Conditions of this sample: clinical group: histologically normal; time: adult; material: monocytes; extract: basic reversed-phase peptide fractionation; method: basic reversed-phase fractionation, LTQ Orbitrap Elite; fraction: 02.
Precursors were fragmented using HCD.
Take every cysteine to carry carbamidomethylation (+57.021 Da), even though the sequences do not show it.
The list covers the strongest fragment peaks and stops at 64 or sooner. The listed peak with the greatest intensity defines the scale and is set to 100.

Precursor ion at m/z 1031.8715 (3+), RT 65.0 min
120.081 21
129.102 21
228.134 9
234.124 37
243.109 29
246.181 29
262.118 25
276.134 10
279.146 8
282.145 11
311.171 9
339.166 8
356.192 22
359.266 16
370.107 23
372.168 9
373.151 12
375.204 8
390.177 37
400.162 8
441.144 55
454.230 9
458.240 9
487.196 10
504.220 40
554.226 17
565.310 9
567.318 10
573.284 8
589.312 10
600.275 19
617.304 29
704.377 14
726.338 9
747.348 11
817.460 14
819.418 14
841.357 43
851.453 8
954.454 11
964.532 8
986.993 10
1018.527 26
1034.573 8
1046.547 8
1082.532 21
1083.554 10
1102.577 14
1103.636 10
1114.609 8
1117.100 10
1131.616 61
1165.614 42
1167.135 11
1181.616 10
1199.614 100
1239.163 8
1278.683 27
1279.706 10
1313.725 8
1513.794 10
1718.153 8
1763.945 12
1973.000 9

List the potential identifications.
NFQNIFPPSATLHLSNIPPSVSEEDLKV (very strong, 99%)

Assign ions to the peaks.
246.181 = y2 +KV; 359.266 = y3 +L; 819.418 = y7; 1102.577 = y10 +PSV; 1199.614 = y11 +P; 1513.794 = y14 +SNI; 1763.945 = y16 +HL; 1117.100 = y21(2+); 1165.614 = y22(2+) +P; 1239.163 = y23(2+) +F; 262.118 = b2 +NF; 390.177 = b3 +Q; 504.220 = b4 +N; 617.304 = b5 +I; 1181.616 = b22(2+); 372.168 = b3-H2O; 373.151 = b3-NH3; 487.196 = b4-NH3; 600.275 = b5-NH3; 747.348 = b6-NH3; 234.124 = a2; 589.312 = a5; 228.134 = int(NI); 243.109 = int(QN); 276.134 = int(FQ); 282.145 = int(PPS); 356.192 = int(QNI); 375.204 = int(NIF); 454.230 = int(PPSAT); 567.318 = int(PPSATL); 120.081 = imm F

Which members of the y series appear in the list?
y2, y3, y7, y10, y11, y14, y16, y21, y22 and y23.